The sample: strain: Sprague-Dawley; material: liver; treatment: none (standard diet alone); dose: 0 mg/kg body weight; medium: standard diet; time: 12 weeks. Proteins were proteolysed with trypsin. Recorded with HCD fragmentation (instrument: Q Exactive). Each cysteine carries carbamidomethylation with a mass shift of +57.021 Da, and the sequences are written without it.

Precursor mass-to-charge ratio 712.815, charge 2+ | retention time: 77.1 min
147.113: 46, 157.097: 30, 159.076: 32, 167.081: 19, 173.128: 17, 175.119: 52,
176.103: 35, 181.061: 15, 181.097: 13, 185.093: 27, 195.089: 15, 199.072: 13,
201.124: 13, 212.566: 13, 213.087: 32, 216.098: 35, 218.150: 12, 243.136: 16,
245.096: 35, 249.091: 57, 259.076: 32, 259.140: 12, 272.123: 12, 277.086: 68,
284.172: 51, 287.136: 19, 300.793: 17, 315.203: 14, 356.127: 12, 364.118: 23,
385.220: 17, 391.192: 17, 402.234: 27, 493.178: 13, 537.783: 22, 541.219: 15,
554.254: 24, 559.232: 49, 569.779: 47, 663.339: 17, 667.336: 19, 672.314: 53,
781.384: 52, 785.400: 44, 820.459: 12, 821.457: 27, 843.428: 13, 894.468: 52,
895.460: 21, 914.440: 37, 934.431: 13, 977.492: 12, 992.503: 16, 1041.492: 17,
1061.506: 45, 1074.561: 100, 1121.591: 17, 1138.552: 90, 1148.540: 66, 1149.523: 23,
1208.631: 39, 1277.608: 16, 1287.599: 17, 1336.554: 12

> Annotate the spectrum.
- 147.113: y1
- 284.172: y2
- 559.232: y4
- 672.314: y5
- 785.400: y6
- 914.440: y7
- 1061.506: y8
- 1148.540: y9
- 277.086: b2
- 364.118: b3
- 541.219: y4-H2O
- 213.087: b2-CH4SO
- 259.076: b2-H2O
- 493.178: b4-H2O
- 249.091: a2

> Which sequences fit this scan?
M(ox)ESFELLCDHK
Probability correct: 99%
Not ruled out: -
Likely co-fragmented peptide: TGQPM(ox)INLYTDR, 2+, precursor 712.85. Ions: b2 159.076, y1 175.119, b3 287.136, y3 391.192, y4 554.254, y6 781.384, y7 894.468, y9 1138.552